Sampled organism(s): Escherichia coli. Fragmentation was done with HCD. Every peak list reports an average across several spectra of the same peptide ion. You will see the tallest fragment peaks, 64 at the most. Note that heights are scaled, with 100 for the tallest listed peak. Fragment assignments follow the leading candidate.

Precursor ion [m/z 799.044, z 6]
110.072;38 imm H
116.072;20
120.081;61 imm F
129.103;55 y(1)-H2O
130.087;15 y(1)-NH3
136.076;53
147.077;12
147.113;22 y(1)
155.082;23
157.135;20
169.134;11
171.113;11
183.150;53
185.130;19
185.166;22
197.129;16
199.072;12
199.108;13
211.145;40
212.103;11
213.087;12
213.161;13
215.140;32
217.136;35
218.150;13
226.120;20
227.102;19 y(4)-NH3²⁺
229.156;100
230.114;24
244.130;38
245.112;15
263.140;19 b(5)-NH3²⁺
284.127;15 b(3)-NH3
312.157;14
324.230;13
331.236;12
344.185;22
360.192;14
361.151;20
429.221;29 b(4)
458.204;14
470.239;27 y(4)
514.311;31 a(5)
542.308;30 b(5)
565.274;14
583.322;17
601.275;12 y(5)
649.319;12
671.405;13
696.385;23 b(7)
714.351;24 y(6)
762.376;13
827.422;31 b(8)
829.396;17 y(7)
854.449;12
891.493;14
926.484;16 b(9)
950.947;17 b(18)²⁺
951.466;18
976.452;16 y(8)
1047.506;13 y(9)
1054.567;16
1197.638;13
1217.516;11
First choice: GRSQLPGMVEDAMKGDIDLEPFVTHTMSLDEINDAFDLMHEGK
Confidence: fairly high
Mods: none
Theoretical neutral mass: 4788.2180 Da
Matched intensity: 37%
Backbone bonds with an ion: 13 of 42
Residues whose order the peaks leave open: G1-Q4, P6-G7, E10-D18, L19-D34, H40-G42